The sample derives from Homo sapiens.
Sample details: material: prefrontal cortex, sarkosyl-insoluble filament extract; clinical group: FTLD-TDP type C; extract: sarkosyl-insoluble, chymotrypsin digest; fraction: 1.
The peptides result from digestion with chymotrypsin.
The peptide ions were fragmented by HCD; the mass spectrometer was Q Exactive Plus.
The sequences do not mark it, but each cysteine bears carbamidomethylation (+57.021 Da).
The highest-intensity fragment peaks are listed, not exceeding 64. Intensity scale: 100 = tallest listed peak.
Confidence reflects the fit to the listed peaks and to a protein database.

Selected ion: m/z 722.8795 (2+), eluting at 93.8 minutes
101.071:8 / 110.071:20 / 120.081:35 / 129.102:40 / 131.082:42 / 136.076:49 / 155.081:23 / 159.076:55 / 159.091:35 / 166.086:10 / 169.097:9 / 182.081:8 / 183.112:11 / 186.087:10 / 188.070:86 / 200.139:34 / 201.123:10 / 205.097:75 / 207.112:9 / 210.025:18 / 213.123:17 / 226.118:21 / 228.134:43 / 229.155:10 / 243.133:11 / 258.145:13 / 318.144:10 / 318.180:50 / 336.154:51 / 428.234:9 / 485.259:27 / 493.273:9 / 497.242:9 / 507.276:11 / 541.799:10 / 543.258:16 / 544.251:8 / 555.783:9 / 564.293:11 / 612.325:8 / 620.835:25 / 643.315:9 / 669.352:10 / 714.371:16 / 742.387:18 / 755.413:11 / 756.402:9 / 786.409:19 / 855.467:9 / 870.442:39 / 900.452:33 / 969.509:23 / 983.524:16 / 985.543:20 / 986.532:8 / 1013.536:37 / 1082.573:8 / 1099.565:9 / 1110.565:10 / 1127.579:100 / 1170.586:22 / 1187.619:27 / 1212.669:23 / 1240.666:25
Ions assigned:
| m/z | ion |
|---|---|
| 1127.579 | b11+ |
| 205.097 | y1+ |
| 159.076 | b2+ |
| 318.180 | y2+ |
| 228.134 | int. NL |
| 131.082 | a2+ |
| 1013.536 | b10+ |
| 159.091 | immonium W |
| 200.139 | int. NL-CO |
| 900.452 | b9+ |
| 1187.619 | y10+ |
| 1240.666 | b12+ |
| 620.835 | b12++ |
| 1212.669 | a12+ |
| 1170.586 | y10-NH3+ |
| 985.543 | a10+ |
| 786.409 | b8+ |
| 714.371 | precursor-NH3++ |
| 258.145 | b3+ |
| 183.112 | int. TV-H2O |
| 507.276 | b10++ |
| 564.293 | b11++ |
| 201.123 | int. TV |
| 555.783 | b11-NH3++ |
| 612.325 | b12-NH3++ |
Best match: SAVDGRTVNLNLW 0.99
Modifications: none; Molecular formula: C63H101N19O20; Monoisotopic mass: 1443.7470 Da; Error: -1.8 ppm; Bonds covered: 7 of 12; Protein's organism: Homo sapiens; Specificity: one end was not made by the enzyme; Residues the ladder does not order: S1-A2, D4-V8